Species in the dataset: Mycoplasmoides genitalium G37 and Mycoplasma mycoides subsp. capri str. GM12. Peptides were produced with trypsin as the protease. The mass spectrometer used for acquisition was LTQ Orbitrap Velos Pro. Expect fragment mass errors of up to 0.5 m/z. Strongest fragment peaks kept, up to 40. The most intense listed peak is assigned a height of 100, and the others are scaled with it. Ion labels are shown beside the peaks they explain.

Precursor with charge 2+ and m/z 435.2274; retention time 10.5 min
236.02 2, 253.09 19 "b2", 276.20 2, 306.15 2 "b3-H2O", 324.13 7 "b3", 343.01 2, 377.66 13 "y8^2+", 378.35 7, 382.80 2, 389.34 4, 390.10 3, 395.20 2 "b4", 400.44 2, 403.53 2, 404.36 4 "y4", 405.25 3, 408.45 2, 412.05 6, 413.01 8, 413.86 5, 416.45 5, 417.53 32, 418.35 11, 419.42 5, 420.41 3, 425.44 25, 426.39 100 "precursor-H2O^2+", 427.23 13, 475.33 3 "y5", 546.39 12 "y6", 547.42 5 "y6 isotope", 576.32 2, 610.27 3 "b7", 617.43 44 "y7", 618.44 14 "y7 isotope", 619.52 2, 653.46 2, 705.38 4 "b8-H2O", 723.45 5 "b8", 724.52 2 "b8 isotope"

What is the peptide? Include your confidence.
DHAAASGIK
Estimated confidence: 99%
Other possibilities: n/a